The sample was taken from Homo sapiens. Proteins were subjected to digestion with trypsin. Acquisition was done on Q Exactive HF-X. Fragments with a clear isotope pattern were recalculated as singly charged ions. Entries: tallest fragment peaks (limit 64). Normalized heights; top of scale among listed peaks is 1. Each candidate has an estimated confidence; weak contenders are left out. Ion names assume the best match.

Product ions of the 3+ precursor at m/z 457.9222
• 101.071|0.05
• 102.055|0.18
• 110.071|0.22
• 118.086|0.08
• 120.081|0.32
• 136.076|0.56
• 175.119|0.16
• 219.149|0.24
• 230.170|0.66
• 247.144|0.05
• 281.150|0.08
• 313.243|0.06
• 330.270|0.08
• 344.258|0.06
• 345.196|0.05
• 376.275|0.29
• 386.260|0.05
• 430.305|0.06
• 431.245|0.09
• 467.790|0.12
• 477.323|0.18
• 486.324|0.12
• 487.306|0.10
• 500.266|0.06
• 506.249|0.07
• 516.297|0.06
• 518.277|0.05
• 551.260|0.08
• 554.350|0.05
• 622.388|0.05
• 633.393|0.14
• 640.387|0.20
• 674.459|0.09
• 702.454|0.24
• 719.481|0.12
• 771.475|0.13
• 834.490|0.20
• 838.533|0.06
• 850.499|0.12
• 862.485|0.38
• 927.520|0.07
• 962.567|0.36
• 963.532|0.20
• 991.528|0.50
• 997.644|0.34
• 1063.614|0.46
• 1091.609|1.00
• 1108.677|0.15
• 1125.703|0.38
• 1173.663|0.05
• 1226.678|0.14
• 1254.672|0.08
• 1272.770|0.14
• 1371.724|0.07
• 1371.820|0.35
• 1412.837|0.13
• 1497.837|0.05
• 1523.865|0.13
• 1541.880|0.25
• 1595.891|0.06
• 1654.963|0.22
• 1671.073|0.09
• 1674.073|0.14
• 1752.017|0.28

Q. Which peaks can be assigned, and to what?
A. y1 = 118.086 | y2 = 281.150 | b2 = 431.245 | b3 = 518.277 | b5 = 962.567 | b6 = 1091.609 | b7 = 1254.672 | b3-H2O = 500.266 | a6 = 1063.614 | a7 = 1226.678 | imm. E = 102.055 | imm. Y = 136.076 | whole tag = 230.170

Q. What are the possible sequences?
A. (+229.16)-SNSSK(+229.16)EYV (prob. 95%)

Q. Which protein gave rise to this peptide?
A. Claudin-7 (CLDN7, O95471), residues 204 to 211.